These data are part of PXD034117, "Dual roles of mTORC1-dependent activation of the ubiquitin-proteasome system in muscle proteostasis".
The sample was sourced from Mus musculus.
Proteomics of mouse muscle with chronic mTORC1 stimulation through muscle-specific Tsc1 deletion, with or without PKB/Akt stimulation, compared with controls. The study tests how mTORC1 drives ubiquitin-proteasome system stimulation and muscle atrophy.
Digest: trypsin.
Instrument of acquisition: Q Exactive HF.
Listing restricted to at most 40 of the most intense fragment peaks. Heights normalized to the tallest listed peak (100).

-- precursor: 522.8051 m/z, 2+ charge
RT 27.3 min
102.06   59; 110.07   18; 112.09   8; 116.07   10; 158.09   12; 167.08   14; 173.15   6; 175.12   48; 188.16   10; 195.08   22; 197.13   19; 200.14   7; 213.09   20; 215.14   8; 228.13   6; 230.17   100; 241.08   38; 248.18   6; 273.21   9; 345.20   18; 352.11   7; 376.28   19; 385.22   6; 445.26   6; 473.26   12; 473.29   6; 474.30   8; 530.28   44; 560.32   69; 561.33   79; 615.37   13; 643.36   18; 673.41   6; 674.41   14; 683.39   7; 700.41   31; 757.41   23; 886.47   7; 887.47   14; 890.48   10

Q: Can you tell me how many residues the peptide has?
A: It has 7 residues.

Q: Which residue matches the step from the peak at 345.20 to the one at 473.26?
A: Difference 128.06, in line with glutamine (Q) (residue mass 128.06).

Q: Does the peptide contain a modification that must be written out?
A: Reportable modification: yes; a TMT 6/10/11-plex tag on the N-terminus.

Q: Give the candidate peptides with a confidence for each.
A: [+229.1629]-DQGINIR, near certain, 99%

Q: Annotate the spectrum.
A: y1 at 175.12; y6 at 700.41; b1 at 345.20; b2 at 473.26; b3 at 530.28; b4 at 643.36; b5 at 757.41; y1-17 at 158.09; y3-17 at 385.22; y6-17 at 683.39; a2 at 445.26; a4 at 615.37; imm. R-17 at 112.09; whole tag at 230.17

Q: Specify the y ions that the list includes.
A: y1 and y6.